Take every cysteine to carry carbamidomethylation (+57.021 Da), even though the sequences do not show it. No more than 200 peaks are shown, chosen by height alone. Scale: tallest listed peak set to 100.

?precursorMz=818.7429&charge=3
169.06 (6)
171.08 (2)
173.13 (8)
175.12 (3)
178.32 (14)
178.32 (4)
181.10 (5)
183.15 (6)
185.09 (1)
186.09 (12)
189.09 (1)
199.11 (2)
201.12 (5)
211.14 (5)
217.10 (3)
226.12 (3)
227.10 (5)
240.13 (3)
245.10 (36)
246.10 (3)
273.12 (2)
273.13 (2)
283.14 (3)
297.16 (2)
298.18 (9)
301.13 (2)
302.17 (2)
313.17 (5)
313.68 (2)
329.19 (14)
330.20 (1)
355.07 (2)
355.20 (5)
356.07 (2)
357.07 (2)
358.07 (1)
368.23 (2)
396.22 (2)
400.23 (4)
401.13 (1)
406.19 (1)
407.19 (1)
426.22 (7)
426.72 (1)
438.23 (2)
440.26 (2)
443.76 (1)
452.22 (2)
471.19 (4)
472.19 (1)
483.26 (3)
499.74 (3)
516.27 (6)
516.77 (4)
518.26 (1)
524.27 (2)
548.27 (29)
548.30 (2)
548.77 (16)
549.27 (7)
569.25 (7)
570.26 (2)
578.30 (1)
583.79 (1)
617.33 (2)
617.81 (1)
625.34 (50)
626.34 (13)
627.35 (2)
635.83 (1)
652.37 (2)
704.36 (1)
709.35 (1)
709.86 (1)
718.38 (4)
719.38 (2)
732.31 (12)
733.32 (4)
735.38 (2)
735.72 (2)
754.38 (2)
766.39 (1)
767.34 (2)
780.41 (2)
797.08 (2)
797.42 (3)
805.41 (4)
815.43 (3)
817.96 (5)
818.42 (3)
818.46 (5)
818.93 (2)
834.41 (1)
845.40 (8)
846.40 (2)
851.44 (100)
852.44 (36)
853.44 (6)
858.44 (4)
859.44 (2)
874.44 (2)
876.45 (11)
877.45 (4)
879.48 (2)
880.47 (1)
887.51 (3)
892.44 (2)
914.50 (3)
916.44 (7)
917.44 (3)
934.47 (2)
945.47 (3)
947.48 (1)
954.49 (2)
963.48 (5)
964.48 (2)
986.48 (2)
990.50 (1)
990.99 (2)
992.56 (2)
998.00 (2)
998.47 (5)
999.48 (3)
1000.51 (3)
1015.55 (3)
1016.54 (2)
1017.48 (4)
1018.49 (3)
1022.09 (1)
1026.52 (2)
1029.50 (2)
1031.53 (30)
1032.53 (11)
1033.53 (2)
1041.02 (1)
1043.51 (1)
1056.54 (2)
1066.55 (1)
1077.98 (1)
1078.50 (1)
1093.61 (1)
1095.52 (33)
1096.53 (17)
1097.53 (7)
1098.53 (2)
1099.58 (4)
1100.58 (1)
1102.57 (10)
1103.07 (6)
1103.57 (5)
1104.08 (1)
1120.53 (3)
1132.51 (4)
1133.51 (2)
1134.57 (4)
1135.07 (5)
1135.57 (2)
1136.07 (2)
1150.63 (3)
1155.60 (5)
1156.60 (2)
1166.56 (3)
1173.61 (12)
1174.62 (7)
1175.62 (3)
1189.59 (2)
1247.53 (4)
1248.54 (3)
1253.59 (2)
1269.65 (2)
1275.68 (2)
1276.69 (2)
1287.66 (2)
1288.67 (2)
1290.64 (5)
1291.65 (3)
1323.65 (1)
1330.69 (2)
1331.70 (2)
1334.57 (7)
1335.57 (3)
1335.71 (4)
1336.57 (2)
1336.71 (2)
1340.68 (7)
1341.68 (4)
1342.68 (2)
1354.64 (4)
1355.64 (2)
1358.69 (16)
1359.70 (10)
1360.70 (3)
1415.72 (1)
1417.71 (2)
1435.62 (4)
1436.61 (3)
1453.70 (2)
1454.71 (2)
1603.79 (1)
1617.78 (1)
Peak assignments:
mz,ion
175.12,y(1)
329.19,y(3)
400.23,y(4)
625.34,y(6)
313.17,y(6)^2
754.38,y(7)
851.44,y(8)
426.22,y(8)^2
998.47,y(9)
499.74,y(9)^2
1095.52,y(10)
548.27,y(10)^2
1166.56,y(11)
583.79,y(11)^2
1253.59,y(12)
1354.64,y(13)
1453.70,y(14)
1029.50,y(19)^2
1134.57,y(21)^2
186.09,b(2)
283.14,b(3)
396.22,b(4)
483.26,b(5)
709.35,b(7)
1000.51,b(9)
1099.58,b(10)
1287.66,b(12)
1358.69,b(13)
963.48,b(18)^2
834.41,y(8)-NH3
934.47,y(9)-CH4SO
1031.53,y(10)-CH4SO
1078.50,y(10)-NH3
516.27,y(10)-CH4SO^2
1290.64,y(13)-CH4SO
1102.57,y(21)-CH4SO^2
1189.59,y(22)-H2O^2
169.06,b(2)-NH3
1269.65,b(12)-H2O
1340.68,b(13)-H2O
368.23,a(4)
1330.69,a(13)
797.08,p-CH4SO^3
171.08,int TS-H2O
173.13,int LS-CO
183.15,int PL-CO
185.09,int SP
189.09,int TS
199.11,int PE-CO
201.12,int LS
211.14,int PL
217.10,int PM[+15.9949]-CO
226.12,int QP
227.10,int PE
245.10,int PM[+15.9949]
297.16,int PQA
298.18,int PLS
355.20,int PEK
452.22,int PEPQ
471.19,int PM[+15.9949]PE
518.26,int PEKY
524.27,int PLSPE
617.33,int PEKYV
652.37,int PLSPEK
718.38,int PEKYVT
246.10,int PM[+15.9949] isotope
313.68,y(6)^2 isotope
330.20,y(3) isotope
426.72,y(8)^2 isotope
472.19,int PM[+15.9949]PE isotope
516.77,y(10)-CH4SO^2 isotope
548.77,y(10)^2 isotope
549.27,y(10)^2 2nd isotope
626.34,y(6) isotope
627.35,y(6) 2nd isotope
719.38,int PEKYVT isotope
797.42,p-CH4SO^3 isotope
852.44,y(8) isotope
853.44,y(8) 2nd isotope
999.48,y(9) isotope
1032.53,y(10)-CH4SO isotope
1033.53,y(10)-CH4SO 2nd isotope
1096.53,y(10) isotope
1097.53,y(10) 2nd isotope
1098.53,y(10) 3rd isotope
1100.58,b(10) isotope
1103.07,y(21)-CH4SO^2 isotope
1103.57,y(21)-CH4SO^2 2nd isotope
1104.08,y(21)-CH4SO^2 3rd isotope
1135.07,y(21)^2 isotope
1135.57,y(21)^2 2nd isotope
1136.07,y(21)^2 3rd isotope
1288.67,b(12) isotope
1291.65,y(13)-CH4SO isotope
1331.70,a(13) isotope
1341.68,b(13)-H2O isotope
1342.68,b(13)-H2O 2nd isotope
1355.64,y(13) isotope
1359.70,b(13) isotope
1360.70,b(13) 2nd isotope
1454.71,y(14) isotope
Candidate: GQPLSPEKYVTSAPM[+15.9949]PEPQAPGR as its M+1 isotope (confidence 0.90)
PTMs: oxidation on M15; Elemental formula: C107H169N29O35S; Bonds covered: 18 of 22

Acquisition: The sample derives from Homo sapiens. Recorded for this sample: method: Orbitrap Fusion Lumos, trypsin digest, EThcD. Digestion enzyme: trypsin. Fragmentation technique: HCD.